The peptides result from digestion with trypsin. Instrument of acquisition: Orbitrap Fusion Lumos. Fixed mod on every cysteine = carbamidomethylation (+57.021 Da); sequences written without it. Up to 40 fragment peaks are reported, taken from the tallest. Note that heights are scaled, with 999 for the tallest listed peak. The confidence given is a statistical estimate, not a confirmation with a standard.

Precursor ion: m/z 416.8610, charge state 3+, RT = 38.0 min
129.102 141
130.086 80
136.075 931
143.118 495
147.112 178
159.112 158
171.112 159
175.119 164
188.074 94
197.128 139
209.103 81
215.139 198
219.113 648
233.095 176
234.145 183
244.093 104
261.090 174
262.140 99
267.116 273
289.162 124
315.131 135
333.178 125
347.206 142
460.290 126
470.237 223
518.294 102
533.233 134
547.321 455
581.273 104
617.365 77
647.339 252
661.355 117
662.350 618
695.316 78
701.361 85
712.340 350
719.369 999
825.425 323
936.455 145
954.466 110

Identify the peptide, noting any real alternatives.
1. YMELNQHADK: almost certain

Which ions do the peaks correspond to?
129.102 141 y(1)-H2O+
130.086 80 y(1)-NH3+
136.075 931 immonium Y
143.118 495 n/a
147.112 178 y(1)+
159.112 158 n/a
171.112 159 n/a
175.119 164 n/a
188.074 94 n/a
197.128 139 n/a
209.103 81 n/a
215.139 198 n/a
219.113 648 n/a
233.095 176 n/a
234.145 183 n/a
244.093 104 n/a
261.090 174 n/a
262.140 99 y(2)+
267.116 273 a(2)+
289.162 124 n/a
315.131 135 n/a
333.178 125 y(3)+
347.206 142 n/a
460.290 126 n/a
470.237 223 y(4)+
518.294 102 n/a
533.233 134 n/a
547.321 455 n/a
581.273 104 y(5)-NH3+
617.365 77 n/a
647.339 252 n/a
661.355 117 n/a
662.350 618 n/a
695.316 78 y(6)-NH3+
701.361 85 n/a
712.340 350 y(6)+
719.369 999 n/a
825.425 323 y(7)+
936.455 145 y(8)-H2O+
954.466 110 y(8)+

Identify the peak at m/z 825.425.
The signal at m/z 825.425 is annotated y(7)+: the last 7 residues (LNQHADK), charge 1+.